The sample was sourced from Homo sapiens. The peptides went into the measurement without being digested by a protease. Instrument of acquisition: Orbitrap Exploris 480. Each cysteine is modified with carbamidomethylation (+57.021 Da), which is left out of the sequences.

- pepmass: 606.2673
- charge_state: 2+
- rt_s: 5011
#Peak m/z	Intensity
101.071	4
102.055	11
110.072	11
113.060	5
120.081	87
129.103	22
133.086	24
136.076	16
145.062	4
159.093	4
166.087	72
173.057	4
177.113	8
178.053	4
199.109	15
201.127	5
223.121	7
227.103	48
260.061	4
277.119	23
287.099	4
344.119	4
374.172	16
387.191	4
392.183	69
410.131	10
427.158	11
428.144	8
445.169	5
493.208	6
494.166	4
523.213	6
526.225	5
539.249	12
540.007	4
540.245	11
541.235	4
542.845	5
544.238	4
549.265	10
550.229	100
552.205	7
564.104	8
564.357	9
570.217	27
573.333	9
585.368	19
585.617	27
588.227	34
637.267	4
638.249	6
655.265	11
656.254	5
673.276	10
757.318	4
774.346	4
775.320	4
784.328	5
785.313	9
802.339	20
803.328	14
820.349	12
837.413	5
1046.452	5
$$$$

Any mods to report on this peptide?
Modifications to report: none.

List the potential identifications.
DGNGTIDFPEF (prob. 99%)

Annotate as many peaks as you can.
120.08 imm F, 166.09 y1, 392.18 y3, 227.10 int. PE, 277.12 y2-18, 802.34 b8-18, 374.17 y3-18, 199.11 int. PE-28, 803.33 b8-17, 820.35 b8, 539.25 y4, 427.16 b5-18, 540.25 b6-18, 102.06 imm E, 655.27 b7-18, 673.28 b7, 428.14 b5-17, 656.25 b7-17, 445.17 b5, 1046.45 b10, 344.12 b4, 287.10 b3, 173.06 b2, 387.19 int. GTID, 145.06 a2

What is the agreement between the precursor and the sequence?
From the calculated m/z, 606.2644, an error of +4.8 ppm follows.

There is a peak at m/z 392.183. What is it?
The peak at m/z 392.183 comes from y3, that is, the last 3 residues (PEF), charge 1+.

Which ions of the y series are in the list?
y1, y3 and y4.

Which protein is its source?
Calmodulin-1 (CALM1, P0DP23), residues 59 to 69.